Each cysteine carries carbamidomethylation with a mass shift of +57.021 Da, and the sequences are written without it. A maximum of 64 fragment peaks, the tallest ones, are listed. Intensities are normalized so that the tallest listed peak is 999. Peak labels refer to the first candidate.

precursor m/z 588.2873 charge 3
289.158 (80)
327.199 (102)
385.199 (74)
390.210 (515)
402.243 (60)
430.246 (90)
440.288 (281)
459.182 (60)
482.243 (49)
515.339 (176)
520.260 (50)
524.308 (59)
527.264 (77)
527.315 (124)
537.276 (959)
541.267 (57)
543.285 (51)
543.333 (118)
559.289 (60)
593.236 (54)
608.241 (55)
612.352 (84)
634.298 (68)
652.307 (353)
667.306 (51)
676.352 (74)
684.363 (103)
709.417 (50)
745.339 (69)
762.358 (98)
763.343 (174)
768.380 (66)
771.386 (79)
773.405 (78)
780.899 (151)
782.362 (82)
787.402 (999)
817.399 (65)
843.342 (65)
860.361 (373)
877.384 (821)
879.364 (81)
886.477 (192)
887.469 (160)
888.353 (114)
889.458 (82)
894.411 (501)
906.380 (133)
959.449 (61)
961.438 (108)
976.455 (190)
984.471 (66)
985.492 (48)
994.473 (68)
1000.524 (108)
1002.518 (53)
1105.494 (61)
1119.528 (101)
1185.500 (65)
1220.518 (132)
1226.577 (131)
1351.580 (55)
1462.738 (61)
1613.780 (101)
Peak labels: 289.158 -> y2; 385.199 -> b7-18^2; 390.210 -> y3; 430.246 -> b4; 515.339 -> a5; 520.260 -> y4-17; 537.276 -> y4; 543.333 -> b5; 634.298 -> y5-18; 652.307 -> y5; 667.306 -> y11^2; 745.339 -> y6-18; 763.343 -> y6; 787.402 -> b7; 860.361 -> y7-17; 877.384 -> y7; 886.477 -> b8; 976.455 -> y8; 1000.524 -> b9; 1105.494 -> y9; 1220.518 -> y10; 1226.577 -> b11; 1613.780 -> y14-18
Peptide matches:
1. MKGLIDEVNQ(-17.03)DFTNR (prob. 0.55)
2. MKGLIDEVN(-17.03)QDFTNR (prob. 0.35)
The peaks do not settle the modification site.

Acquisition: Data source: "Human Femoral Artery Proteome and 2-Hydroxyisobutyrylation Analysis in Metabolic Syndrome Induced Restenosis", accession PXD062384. Sampled organism(s): Homo sapiens. The peptides result from digestion with trypsin. Measurements were performed with timsTOF Pro as the instrument. Note that fragments of known charge are reported as if singly charged.